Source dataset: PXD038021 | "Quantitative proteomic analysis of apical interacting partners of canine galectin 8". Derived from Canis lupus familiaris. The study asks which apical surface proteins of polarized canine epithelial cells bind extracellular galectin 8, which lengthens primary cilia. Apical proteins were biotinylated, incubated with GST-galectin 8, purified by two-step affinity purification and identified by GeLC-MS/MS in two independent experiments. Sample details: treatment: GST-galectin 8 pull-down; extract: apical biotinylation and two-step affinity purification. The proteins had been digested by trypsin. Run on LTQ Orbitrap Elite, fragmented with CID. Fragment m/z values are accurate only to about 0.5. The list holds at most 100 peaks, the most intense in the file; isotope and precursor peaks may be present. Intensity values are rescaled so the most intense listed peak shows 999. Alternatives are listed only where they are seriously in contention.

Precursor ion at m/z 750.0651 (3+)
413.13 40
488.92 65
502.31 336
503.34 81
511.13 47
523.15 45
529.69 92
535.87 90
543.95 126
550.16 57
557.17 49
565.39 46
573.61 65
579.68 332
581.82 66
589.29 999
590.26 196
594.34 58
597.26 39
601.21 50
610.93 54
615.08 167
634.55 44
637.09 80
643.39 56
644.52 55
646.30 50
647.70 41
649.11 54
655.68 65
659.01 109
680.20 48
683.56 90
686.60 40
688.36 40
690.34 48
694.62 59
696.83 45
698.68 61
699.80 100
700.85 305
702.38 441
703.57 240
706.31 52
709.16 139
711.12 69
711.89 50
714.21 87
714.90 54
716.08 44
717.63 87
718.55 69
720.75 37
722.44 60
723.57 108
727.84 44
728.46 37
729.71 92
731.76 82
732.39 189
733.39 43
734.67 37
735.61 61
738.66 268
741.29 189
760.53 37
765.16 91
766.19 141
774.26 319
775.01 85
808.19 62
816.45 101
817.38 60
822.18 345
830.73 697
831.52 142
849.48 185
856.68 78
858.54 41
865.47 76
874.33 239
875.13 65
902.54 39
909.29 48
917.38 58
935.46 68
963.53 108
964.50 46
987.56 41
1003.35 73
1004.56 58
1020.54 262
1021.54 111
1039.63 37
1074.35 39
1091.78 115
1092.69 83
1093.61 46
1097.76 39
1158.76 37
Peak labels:
502.31 y4
589.29 y5
702.38 y6
849.48 y7
963.53 y8
1020.54 y9
581.82 y11^2
646.30 b7
543.95 b11^2
579.68 b12^2
615.08 b13^2
643.39 b14^2
700.85 b15^2
774.26 b16^2
830.73 b17^2
874.33 b18^2
765.16 b16-H2O^2
503.34 y4 M+1
590.26 y5 M+1
703.57 y6 M+1
964.50 y8 M+1
1021.54 y9 M+1
Assignment: VAGHPAIVINNAAGNFISPTER - 99%
Elemental formula: C99H158N30O30; Calculated monoisotopic mass: 2247.1760 Da; Source protein: 2,4-dienoyl-CoA reductase [(3E)-enoyl-CoA-producing], mitochondrial (DECR1, A0A8C0PEF3); Residues: 419-440; Taxon: Canis lupus; Neutral mass: 2247.173 Da; Order taken from the database: V1-I7, V8-N11, P19-R22